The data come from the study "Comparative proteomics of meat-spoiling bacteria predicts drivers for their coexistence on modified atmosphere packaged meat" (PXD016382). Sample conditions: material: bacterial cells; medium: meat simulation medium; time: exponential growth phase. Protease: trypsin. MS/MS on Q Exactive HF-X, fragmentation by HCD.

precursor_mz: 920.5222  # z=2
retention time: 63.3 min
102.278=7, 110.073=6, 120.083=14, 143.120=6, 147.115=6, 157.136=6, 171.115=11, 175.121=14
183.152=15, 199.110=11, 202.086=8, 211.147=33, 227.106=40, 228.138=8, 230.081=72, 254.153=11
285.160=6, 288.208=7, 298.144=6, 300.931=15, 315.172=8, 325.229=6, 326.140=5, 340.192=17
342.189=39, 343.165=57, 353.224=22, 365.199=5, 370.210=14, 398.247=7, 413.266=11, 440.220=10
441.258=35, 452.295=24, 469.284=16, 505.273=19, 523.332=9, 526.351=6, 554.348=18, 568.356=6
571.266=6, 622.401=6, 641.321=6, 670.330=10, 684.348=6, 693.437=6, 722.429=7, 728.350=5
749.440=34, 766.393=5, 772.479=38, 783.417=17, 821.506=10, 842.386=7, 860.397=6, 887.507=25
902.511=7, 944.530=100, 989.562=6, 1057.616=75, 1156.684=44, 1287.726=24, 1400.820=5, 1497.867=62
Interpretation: NDIPLMVLGN[Deamidated]GSNLIIR
Match probability: 99%
Could also be: n/a
Mods: deamidation on N10; Bond coverage: 11 of 16; Protein match: UDP-N-acetylenolpyruvoylglucosamine reductase (murB, A0A2X0PYL0); Measured neutral mass: 1839.030 Da
Annotation:
102.278=7 "?", 110.073=6 "?", 120.083=14 "?", 143.120=6 "int LG-28", 147.115=6 "?", 157.136=6 "?", 171.115=11 "int LG", 175.121=14 "y1"
183.152=15 "int IP-28", 199.110=11 "?", 202.086=8 "a2", 211.147=33 "int IP", 227.106=40 "?", 228.138=8 "int NL", 230.081=72 "b2", 254.153=11 "?"
285.160=6 "?", 288.208=7 "y2", 298.144=6 "?", 300.931=15 "?", 315.172=8 "a3", 325.229=6 "?", 326.140=5 "b3-17", 340.192=17 "?"
342.189=39 "int PLM", 343.165=57 "b3", 353.224=22 "?", 365.199=5 "?", 370.210=14 "?", 398.247=7 "?", 413.266=11 "?", 440.220=10 "b4"
441.258=35 "int PLMV", 452.295=24 "?", 469.284=16 "?", 505.273=19 "?", 523.332=9 "?", 526.351=6 "?", 554.348=18 "int PLMVL", 568.356=6 "?"
571.266=6 "?", 622.401=6 "?", 641.321=6 "?", 670.330=10 "?", 684.348=6 "b6", 693.437=6 "?", 722.429=7 "?", 728.350=5 "?"
749.440=34 "y14^2", 766.393=5 "b7-17", 772.479=38 "y7", 783.417=17 "b7", 821.506=10 "?", 842.386=7 "?", 860.397=6 "?", 887.507=25 "y8"
902.511=7 "?", 944.530=100 "y9", 989.562=6 "?", 1057.616=75 "y10", 1156.684=44 "y11", 1287.726=24 "y12", 1400.820=5 "y13", 1497.867=62 "y14"